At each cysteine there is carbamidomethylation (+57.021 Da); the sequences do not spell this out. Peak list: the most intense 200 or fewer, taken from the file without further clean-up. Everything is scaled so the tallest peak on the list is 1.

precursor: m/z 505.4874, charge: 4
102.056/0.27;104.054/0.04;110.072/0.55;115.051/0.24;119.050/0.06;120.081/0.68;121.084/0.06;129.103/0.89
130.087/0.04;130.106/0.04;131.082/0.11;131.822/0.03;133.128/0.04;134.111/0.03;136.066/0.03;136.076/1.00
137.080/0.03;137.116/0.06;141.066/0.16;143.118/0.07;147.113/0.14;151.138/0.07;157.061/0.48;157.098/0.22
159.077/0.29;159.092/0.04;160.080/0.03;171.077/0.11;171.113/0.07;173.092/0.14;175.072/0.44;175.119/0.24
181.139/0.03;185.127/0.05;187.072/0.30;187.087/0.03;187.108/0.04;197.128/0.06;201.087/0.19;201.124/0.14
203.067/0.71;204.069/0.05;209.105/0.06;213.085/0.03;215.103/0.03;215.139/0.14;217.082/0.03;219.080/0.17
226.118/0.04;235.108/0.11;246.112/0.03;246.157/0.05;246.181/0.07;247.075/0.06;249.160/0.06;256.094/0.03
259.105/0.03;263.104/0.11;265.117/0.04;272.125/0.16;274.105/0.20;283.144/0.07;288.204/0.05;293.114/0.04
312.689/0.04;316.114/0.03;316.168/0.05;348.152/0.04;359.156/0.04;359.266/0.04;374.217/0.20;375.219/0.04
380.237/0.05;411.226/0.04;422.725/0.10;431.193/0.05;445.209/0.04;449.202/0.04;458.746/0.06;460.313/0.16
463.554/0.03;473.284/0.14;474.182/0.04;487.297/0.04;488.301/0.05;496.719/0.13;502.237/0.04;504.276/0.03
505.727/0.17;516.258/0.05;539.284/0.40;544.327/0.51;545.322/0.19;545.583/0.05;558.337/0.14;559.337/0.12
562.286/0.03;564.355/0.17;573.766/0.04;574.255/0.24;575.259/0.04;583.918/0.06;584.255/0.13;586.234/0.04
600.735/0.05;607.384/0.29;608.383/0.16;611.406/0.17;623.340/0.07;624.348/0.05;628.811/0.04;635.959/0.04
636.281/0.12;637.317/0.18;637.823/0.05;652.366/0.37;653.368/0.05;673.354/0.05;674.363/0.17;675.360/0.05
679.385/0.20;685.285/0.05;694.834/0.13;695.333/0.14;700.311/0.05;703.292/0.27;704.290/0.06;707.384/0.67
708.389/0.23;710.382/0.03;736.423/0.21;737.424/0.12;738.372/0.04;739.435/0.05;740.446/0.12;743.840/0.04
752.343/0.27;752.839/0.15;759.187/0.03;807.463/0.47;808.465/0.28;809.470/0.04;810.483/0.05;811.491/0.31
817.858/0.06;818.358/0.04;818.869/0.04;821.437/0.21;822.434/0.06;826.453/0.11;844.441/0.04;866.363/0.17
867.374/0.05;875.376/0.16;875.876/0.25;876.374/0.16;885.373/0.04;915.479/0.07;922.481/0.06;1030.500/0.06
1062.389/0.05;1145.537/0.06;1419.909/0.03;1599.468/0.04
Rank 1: LGVDMDDKDDAHYAVQAR
Confidence: 0.99
Alternatives: n/a
Mods: none | Formula: C84H131N25O31S | Calculated mass: 2017.9164 Da | Matched intensity: 30%
Peak annotations: [(175.119, "y1"), (246.157, "y2"), (374.217, "y3"), (473.284, "y4"), (544.327, "y5"), (707.384, "y6"), (844.441, "y7"), (422.725, "y7^2+"), (915.479, "y8"), (1030.500, "y9"), (1145.537, "y10"), (637.317, "y11^2+"), (694.834, "y12^2+"), (463.554, "y12^3+"), (752.343, "y13^2+"), (817.858, "y14^2+"), (545.583, "y14^3+"), (875.376, "y15^2+"), (583.918, "y15^3+"), (635.959, "y17^3+"), (171.113, "b2"), (516.258, "b5"), (628.811, "y11-17^2+"), (743.840, "y13-17^2+"), (866.363, "y15-18^2+"), (143.118, "a2"), (272.125, "internal GVD"), (359.156, "internal DDK"), (474.182, "internal DDKD"), (104.054, "immonium M"), (110.072, "immonium H"), (136.076, "immonium Y"), (137.080, "immonium Y 13C"), (375.219, "y3 13C"), (637.823, "y11^2+ 13C"), (695.333, "y12^2+ 13C"), (708.389, "y6 13C"), (752.839, "y13^2+ 13C"), (818.358, "y14^2+ 13C"), (875.876, "y15^2+ 13C"), (876.374, "y15^2+ 13C2")]

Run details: Organism of origin: Homo sapiens. The sample: material: cultured cells; method: SILAC triplex (light, medium, heavy), Q Exactive HCD DDA; mixed cell types: embryonic stem cells, embryonic stem cell-derived MSC, bone marrow-derived MSC; extract: chromatin-bound protein fraction; fraction: 1. Spectra were acquired by HCD fragmentation.